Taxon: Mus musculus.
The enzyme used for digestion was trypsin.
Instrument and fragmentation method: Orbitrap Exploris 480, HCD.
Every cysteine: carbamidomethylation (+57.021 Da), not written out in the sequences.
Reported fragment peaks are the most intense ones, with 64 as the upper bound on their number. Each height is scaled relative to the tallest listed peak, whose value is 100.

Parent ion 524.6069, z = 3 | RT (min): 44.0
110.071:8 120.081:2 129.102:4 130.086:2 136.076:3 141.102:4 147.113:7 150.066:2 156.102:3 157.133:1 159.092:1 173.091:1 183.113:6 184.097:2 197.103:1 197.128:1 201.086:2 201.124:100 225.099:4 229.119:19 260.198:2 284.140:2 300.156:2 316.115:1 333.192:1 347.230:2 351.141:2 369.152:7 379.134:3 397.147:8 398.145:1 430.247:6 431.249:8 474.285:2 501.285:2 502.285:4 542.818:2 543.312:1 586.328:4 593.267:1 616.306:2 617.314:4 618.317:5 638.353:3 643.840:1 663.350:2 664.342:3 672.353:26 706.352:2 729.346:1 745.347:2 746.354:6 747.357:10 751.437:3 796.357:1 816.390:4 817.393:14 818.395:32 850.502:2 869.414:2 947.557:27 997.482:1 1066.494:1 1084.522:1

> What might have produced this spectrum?
DLGDSHPVLYQSLK (99%)

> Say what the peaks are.
ion	m/z
y1	147.113
y2	260.198
y3	347.230
y5	638.353
y6	751.437
y7	850.502
y8	947.557
y8^2+	474.285
y10^2+	586.328
y11^2+	643.840
y12^2+	672.353
b2	229.119
y1-H2O	129.102
y1-NH3	130.086
y12-H2O^2+	663.350
a2	201.124
int SH-CO	197.103
int PV	197.128
int SH	225.099
int GDSH	397.147
H immonium	110.071
Y immonium	136.076

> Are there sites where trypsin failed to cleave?
Zero.